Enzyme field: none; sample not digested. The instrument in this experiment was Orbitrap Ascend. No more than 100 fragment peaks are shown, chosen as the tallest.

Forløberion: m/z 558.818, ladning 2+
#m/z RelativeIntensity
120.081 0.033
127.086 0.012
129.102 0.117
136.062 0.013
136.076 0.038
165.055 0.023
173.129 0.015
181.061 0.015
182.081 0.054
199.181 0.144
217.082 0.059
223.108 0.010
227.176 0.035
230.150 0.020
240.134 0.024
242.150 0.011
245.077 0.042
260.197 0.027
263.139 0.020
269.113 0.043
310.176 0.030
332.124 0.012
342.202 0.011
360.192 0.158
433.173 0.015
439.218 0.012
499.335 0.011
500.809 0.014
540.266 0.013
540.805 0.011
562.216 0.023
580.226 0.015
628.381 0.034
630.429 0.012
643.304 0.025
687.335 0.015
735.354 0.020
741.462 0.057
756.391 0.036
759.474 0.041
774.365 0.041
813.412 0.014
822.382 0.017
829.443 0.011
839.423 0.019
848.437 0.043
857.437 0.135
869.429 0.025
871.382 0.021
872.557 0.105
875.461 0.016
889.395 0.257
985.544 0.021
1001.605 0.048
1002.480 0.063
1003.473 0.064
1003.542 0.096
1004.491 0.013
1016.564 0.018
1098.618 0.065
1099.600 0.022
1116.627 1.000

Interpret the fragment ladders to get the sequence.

The precursor at m/z 558.818 with charge 2+ has a neutral mass of 1115.621 Da.

y series, C-terminal end first, starting from the mass of water plus a proton (19.018):
y2 260.197: +241.179 = a gap that fits K + L/I (order open)
y(n) 630.429: +370.232 = an open gap
y(n) 759.474: +129.045 = E
y(n) 872.557: +113.083 = L/I
y(n) 1001.605: +129.048 = E
Between the last y ion and the whole peptide (MH+): 115.02 = D

The b series goes from the N-terminus, and its starting value is a proton (1.007):
b2 245.077: +244.070 = a gap that fits D + E, or M(+15.99) + P (order open)
b(n) 643.304: +398.227 = an open gap
b(n) 756.391: +113.087 = L/I
b(n) 857.437: +101.046 = T
Subtracting water and the last b ion from MH+: 241.18 = a gap that fits K + L/I (order open)

Joining the ladders at b 643.304 and y 630.429: 156.10 = R

Reading, N- to C-terminus: DELERLT{241.179} (unresolved stretches are given as masses). L stands for leucine or isoleucine, which have the same mass.

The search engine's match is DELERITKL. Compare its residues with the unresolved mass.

The gap of 241.179 is KL, calculated 241.179.
The whole peptide comes to 1115.619 Da, against 1115.621 measured.

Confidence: very strong
Labelled peaks:
* 260.197 = y2
* 630.429 = y5
* 759.474 = y6
* 872.557 = y7
* 1001.605 = y8
* 245.077 = b2
* 643.304 = b5
* 756.391 = b6
* 857.437 = b7
* 741.462 = y6-H2O
* 839.423 = b7-H2O
* 217.082 = a2
* 829.443 = a7
* 1116.627 = precursor
Likely also present: ILDSFTEKY, 2+, precursor 558.29. Ions: y1 182.081, b2 227.176, y2 310.176, b3 342.202, y3 439.218, y4 540.266, y5 687.335, y6 774.365, y7 889.395, y8 1002.480